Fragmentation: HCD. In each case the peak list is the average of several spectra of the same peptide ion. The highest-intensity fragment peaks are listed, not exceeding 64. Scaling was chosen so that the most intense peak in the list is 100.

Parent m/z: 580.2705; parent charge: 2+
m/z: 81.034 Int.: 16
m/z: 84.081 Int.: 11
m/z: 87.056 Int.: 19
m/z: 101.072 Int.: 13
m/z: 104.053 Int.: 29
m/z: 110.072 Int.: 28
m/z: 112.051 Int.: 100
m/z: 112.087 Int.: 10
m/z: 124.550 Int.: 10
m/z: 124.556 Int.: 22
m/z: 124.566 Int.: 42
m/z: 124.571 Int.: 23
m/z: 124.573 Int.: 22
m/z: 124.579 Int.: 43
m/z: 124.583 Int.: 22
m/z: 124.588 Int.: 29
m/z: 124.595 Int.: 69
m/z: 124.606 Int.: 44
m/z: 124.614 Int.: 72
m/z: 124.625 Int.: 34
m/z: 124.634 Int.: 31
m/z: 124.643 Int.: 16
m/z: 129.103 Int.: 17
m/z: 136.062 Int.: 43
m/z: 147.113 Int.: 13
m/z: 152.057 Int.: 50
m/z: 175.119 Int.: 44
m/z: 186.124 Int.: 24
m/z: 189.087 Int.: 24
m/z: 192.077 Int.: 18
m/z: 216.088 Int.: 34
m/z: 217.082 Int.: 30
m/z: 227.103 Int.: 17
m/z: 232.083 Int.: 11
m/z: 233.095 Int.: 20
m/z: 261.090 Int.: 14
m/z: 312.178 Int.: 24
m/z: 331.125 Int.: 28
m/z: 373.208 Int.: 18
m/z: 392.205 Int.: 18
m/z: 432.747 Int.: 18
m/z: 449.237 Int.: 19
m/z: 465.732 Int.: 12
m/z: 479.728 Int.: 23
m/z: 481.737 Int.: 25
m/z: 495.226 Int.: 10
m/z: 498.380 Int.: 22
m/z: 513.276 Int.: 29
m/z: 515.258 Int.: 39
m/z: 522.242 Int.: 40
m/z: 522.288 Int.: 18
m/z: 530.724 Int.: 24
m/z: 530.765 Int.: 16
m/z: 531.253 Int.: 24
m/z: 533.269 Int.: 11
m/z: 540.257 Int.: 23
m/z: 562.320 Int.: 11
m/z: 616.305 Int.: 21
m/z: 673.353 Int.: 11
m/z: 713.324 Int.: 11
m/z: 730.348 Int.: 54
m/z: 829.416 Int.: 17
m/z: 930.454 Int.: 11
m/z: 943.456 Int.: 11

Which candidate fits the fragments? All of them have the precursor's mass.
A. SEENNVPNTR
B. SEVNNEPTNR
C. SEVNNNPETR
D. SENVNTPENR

The answer is D, SENVNTPENR. Ion matches (b and y): 3 for A, 5 for B, 5 for C and 8 for D.

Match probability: 99%
Assigned peaks:
730.35	y6
175.12	y1
515.26	y4
217.08	b2
331.13	b3
189.09	a2
616.31	y5
87.06	imm. N
829.42	y7
943.46	y8
713.32	y6-NH3
112.09	imm. R-NH3